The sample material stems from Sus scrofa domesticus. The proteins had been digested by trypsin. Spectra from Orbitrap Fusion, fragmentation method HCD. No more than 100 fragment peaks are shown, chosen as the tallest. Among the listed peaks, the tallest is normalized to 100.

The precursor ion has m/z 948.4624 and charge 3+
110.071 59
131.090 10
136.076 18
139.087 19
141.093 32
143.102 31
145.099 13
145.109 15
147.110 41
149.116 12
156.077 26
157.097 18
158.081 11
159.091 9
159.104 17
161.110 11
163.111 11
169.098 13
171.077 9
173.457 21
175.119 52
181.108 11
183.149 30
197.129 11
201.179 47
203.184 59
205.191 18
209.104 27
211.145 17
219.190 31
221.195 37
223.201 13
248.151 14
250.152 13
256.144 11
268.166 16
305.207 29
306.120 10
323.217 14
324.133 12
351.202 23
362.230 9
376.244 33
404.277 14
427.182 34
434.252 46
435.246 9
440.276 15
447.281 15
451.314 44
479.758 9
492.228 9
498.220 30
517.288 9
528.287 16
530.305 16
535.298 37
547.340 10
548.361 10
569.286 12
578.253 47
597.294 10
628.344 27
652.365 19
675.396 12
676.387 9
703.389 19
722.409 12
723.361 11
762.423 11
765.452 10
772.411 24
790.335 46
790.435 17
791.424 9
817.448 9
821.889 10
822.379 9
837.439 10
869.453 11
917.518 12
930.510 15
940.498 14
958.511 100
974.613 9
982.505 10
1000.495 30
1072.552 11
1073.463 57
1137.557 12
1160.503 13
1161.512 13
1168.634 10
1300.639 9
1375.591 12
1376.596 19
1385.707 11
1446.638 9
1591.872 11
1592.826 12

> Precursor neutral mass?
Evaluating 3 × (m/z − 1.00728) gives 2842.365 Da.

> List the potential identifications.
[iTRAQ8plex]-ETPASPAPIGTAAGGTSPWPDSNSDR
Probability correct: 99%

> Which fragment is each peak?
y1 at 175.119, y5 at 578.253, y7 at 790.335, y9 at 1073.463, y10 at 1160.503, y13 at 1375.591, y14 at 1446.638, b1 at 434.252, b2 at 535.298, b4 at 703.389, b5 at 790.435, b7 at 958.511, b9 at 1168.634, b2-H2O at 517.288, b5-H2O at 772.411, b6-H2O at 869.453, b7-H2O at 940.498, a4 at 675.396, int(PIG) at 268.166, W immonium at 159.091, y10 13C at 1161.512, y13 13C at 1376.596

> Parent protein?
Mitochondrial antiviral-signaling protein (MAVS, A0A8D0UVT4), residues 374 to 399; number of other genes with the same peptide: 4.

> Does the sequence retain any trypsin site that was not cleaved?
None were missed.

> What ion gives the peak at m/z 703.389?
It is b4 at m/z 703.389: the first 4 residues (ETPA), charge 1+.